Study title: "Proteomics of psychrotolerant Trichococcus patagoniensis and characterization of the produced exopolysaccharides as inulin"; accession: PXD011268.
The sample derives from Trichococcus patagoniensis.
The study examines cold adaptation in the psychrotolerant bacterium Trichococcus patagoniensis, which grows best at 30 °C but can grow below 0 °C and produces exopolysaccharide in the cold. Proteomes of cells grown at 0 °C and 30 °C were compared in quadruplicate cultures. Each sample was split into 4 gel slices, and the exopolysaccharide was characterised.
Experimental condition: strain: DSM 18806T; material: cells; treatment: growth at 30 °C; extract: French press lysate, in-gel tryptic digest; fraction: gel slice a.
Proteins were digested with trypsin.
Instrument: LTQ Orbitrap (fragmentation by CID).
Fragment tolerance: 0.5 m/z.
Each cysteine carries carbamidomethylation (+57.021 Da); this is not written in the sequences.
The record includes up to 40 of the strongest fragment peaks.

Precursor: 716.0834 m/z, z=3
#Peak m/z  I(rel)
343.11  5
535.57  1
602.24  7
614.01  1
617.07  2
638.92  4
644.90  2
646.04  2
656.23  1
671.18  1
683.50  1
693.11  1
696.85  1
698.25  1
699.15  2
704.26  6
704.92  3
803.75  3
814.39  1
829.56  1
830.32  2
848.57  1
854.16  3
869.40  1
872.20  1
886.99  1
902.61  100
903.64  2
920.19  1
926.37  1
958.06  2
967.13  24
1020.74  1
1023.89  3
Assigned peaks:
343.11,b(3)
602.24,y(16)+++
803.75,y(14)++
854.16,y(15)++
902.61,y(16)++
958.06,y(17)-H2O++
967.13,y(17)++
Matches: {"VNEPTPEQTLIILQGIRPK": 0.90}
Error: +5.9 ppm | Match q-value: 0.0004 | Protein match: ATP-dependent Clp protease ATP-binding subunit ClpE (C8U37_10190, A0A2T5IR01) | Measured neutral mass: 2145.228 Da